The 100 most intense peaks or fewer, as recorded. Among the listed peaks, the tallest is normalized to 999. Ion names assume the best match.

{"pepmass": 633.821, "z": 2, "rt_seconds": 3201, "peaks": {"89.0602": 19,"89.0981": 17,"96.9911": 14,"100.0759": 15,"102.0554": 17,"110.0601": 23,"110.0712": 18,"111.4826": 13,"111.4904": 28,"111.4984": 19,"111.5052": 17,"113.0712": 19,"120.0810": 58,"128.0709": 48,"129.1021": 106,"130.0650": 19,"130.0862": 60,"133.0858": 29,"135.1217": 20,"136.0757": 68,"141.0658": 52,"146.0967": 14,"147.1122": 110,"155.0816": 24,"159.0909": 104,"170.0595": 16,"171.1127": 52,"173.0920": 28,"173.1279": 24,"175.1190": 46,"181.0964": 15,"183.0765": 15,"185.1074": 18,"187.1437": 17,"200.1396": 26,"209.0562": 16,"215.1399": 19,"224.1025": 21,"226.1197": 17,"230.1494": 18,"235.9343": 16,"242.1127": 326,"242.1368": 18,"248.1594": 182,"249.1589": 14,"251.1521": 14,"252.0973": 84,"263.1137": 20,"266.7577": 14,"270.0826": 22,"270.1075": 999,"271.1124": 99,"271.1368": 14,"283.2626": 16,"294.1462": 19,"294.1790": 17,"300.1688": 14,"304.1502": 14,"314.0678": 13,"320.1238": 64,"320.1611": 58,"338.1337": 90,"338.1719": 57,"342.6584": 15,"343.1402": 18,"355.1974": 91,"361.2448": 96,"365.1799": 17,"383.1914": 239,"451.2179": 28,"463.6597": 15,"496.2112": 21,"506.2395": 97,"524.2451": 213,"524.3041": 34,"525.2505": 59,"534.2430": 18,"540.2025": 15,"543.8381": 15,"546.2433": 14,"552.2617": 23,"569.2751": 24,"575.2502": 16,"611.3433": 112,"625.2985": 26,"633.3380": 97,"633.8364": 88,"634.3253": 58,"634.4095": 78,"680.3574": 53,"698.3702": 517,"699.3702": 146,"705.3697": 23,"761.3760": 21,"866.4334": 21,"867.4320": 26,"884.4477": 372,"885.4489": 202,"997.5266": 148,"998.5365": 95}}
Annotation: 147.1122: y1 +K, 248.1594: y2 +T, 361.2448: y3 +L, 524.3041: y4 +Y, 611.3433: y5 +S, 698.3702: y6 +S, 884.4477: y7 +W, 997.5266: y8 +L, 270.1075: b2 +[Delta:H(2)C(2)]-EN, 383.1914: b3 +L, 569.2751: b4 +W, 129.1021: y1-H2O, 130.0862: y1-NH3, 230.1494: y2-H2O, 680.3574: y6-H2O, 866.4334: y7-H2O, 252.0973: b2-H2O, 365.1799: b3-H2O, 128.0709: a1, 242.1127: a2, 355.1974: a3, 187.1437: int LT-CO, 215.1399: int LT, 300.1688: int LW, 320.1238: int SSY-H2O, 338.1337: int SSY, 451.2179: int SSYL, 102.0554: imm. E, 136.0757: imm. Y, 159.0909: imm. W, 271.1124: b2 M+1, 699.3702: y6 M+1, 885.4489: y7 M+1, 998.5365: y8 M+1
Peptide: [Delta:H(2)C(2)]-ENLWSSYLTK (0.85) / other (0.15)
Mods: an acetaldehyde adduct on the N-terminus; Backbone bonds with an ion: 8 of 9; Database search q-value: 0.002; From protein: Solute carrier family 12 member 5 (Slc12a5, Q91V14); Organism: Mus musculus

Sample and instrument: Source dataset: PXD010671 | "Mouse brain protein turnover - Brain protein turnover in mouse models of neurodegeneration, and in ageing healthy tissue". In terms of species, the sample is from Mus musculus. Sample conditions: medium: heavy lysine (13C6-lysine) diet. Proteolytic enzyme: trypsin. Spectra from Q Exactive, fragmentation method HCD.